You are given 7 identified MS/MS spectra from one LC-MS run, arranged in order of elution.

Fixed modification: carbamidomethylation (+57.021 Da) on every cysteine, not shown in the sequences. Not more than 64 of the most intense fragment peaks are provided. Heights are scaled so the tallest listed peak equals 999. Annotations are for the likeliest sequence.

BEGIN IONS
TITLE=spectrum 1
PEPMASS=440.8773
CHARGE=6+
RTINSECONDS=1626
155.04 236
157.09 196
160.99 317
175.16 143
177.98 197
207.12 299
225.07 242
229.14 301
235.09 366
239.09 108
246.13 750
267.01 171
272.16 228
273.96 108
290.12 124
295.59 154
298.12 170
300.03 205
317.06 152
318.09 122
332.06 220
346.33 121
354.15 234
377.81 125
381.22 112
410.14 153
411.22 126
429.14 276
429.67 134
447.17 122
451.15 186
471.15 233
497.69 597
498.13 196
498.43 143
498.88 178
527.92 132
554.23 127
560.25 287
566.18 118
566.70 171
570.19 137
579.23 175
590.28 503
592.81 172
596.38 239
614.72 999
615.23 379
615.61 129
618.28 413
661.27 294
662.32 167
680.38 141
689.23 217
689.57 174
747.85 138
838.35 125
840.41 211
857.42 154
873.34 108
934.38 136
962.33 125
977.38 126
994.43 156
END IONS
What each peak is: [(157.09, "y1-18"), (175.16, "y1"), (246.13, "a2"), (272.16, "y2"), (273.96, "b2"), (497.69, "y8^2+"), (590.28, "b4"), (596.38, "y5"), (614.72, "y10^2+"), (680.38, "y6-17"), (747.85, "y12^2+"), (857.42, "y7"), (873.34, "b7-18"), (962.33, "b8"), (977.38, "y17^2+ or y8-17"), (994.43, "y8")]
Best hit: CICRPGFAPSHEPHHCTPARPR - 99%
Elemental formula: C111H170N40O30S3

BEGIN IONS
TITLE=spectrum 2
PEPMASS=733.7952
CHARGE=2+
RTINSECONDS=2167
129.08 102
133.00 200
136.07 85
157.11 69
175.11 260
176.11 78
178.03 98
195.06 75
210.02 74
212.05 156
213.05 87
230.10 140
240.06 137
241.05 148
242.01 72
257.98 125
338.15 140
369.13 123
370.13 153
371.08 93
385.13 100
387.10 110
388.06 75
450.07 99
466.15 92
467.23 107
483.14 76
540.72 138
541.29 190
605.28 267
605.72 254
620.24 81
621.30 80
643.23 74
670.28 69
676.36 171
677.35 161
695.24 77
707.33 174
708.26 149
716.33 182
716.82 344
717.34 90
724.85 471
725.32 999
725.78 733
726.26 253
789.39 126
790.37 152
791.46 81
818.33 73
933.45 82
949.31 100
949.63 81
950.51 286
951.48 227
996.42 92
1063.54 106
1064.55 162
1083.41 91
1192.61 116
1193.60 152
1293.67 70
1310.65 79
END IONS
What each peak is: [(157.11, "y1-18"), (175.11, "y1"), (385.13, "b3"), (450.07, "y3"), (620.24, "y5"), (707.33, "y6"), (724.85, "precursor-18^2+"), (725.78, "precursor-17^2+"), (818.33, "y7-17")]
Best hit: [Gln->pyro-Glu]-QICSCQSGICDR - 99%
Elemental formula: C55H91N19O22S3

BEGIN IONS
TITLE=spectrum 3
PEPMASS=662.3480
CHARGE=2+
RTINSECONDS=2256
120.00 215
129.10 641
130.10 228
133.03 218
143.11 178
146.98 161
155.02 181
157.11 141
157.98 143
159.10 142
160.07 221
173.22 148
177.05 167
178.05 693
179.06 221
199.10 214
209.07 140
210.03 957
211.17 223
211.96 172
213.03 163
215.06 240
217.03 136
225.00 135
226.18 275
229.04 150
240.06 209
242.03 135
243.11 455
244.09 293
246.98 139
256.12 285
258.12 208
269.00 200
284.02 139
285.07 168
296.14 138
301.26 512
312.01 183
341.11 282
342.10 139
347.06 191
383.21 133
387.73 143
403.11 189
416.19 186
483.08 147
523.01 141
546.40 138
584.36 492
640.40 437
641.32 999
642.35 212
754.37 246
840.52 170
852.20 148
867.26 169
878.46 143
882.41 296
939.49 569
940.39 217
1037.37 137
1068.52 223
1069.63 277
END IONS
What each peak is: [(129.10, "y1-18"), (143.11, "b2"), (146.98, "y1"), (226.18, "y2-18"), (256.12, "b3"), (301.26, "y3"), (584.36, "y6"), (641.32, "y7"), (642.35, "y7 isotope"), (754.37, "y8"), (882.41, "y10"), (939.49, "y11"), (940.39, "y11 isotope"), (1068.52, "y12")]
Best hit: AALEGGALGPGEGPK - 99%
Elemental formula: C57H94N16O20

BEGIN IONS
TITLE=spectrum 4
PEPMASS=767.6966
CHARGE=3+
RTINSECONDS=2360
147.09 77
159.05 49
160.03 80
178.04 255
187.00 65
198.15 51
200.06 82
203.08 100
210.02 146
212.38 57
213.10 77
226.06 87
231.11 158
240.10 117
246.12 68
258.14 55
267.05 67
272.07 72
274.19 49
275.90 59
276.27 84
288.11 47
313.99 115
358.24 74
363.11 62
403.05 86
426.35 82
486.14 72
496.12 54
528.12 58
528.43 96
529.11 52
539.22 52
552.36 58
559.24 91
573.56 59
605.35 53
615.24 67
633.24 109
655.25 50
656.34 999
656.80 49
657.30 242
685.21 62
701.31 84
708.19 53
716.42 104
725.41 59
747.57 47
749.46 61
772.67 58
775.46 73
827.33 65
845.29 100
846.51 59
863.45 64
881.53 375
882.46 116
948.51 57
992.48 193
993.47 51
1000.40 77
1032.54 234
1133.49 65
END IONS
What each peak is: [(147.09, "y1"), (203.08, "a2"), (213.10, "b2-18"), (231.11, "b2"), (258.14, "y2-18"), (276.27, "y2"), (358.24, "y3-17"), (559.24, "y5"), (615.24, "b6-18"), (633.24, "b6"), (656.34, "y6"), (845.29, "b8-18"), (881.53, "y8"), (882.46, "y8 isotope")]
Best hit: TESSDIETETAQQPQPPSVEK - 99%
Elemental formula: C95H153N25O41

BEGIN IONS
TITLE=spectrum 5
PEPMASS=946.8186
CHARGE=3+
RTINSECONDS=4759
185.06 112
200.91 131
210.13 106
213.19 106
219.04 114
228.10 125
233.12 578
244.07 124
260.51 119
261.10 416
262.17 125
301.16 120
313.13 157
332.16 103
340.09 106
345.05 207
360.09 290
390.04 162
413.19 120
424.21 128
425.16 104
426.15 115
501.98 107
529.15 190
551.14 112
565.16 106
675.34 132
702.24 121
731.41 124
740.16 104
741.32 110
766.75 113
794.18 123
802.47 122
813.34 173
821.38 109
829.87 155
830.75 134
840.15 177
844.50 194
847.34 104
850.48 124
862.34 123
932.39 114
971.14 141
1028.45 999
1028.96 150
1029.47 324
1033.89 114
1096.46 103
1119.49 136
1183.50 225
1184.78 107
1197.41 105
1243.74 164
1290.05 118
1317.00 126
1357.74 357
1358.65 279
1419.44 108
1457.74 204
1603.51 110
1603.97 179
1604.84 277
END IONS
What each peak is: [(233.12, "a2"), (261.10, "b2"), (332.16, "a3"), (360.09, "b3"), (741.32, "b12^2+"), (802.47, "y13^2+"), (1028.45, "y8"), (1119.49, "y18^2+ or b9-17"), (1183.50, "y19^2+"), (1243.74, "y10"), (1290.05, "y21^2+"), (1357.74, "y11"), (1358.65, "y11 isotope"), (1603.97, "y13")]
Best hit: FLVLENEYQVFVNSKPICQFAHR - 90%
Elemental formula: C131H196N34O35S

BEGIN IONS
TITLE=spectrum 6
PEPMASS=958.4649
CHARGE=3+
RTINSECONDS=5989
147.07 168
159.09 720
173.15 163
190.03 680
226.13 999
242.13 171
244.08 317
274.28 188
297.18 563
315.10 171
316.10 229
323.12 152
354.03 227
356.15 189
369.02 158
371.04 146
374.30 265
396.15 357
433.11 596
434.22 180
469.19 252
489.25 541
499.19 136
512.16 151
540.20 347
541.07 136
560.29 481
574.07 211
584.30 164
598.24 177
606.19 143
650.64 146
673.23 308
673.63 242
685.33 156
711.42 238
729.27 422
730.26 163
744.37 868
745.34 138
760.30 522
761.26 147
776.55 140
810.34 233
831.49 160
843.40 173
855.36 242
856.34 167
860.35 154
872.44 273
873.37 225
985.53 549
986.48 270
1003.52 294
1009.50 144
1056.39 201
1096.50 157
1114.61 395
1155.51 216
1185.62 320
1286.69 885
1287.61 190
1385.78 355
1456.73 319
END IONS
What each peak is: [(147.07, "y1"), (159.09, "W immonium"), (190.03, "b1"), (374.30, "y3"), (433.11, "b3"), (434.22, "b3 isotope"), (489.25, "y4"), (512.16, "b4-18"), (560.29, "y5"), (673.23, "y6"), (729.27, "b6"), (730.26, "b6 isotope"), (744.37, "y7"), (745.34, "y7 isotope"), (843.40, "b8"), (855.36, "y8-17"), (856.34, "y8-17 isotope"), (872.44, "y8"), (985.53, "y9"), (986.48, "y9 isotope"), (1096.50, "y10-18"), (1114.61, "y10"), (1185.62, "y11"), (1286.69, "y12"), (1287.61, "y12 isotope"), (1385.78, "y13"), (1456.73, "y14")]
Best hit: [Acetyl]-M[Oxidation]WGPQAGGFSDPQAVTAEIQAIADQVK - 99%
Elemental formula: C126H193N33O42S

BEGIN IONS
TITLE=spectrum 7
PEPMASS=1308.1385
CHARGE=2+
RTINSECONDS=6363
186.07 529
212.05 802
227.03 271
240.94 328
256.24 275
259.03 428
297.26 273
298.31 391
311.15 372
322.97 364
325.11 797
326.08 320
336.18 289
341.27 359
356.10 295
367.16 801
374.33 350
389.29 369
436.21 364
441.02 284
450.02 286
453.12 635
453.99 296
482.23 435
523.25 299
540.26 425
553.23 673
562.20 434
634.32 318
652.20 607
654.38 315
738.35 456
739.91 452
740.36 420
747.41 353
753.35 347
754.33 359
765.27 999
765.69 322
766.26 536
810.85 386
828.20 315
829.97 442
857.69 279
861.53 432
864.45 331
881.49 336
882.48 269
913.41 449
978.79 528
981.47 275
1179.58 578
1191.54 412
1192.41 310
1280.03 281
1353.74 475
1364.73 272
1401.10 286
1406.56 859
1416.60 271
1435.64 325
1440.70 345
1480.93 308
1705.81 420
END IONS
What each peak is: [(186.07, "y2-18"), (311.15, "b3-18"), (367.16, "y3"), (441.02, "b4-17"), (482.23, "y4"), (553.23, "y5"), (652.20, "b6-17 or y6"), (753.35, "y7"), (754.33, "a7"), (765.27, "b7-17"), (881.49, "y8"), (1191.54, "y10"), (1192.41, "y10 isotope"), (1406.56, "y12"), (1705.81, "y15")]
Best hit: QAEEPNLQSLVSQYFQTVADYGK - 90%
Elemental formula: C116H175N29O40

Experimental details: Proteins were proteolysed with trypsin. Peptide fragmentation: HCD. Fragment m/z values are accurate only to about 0.5.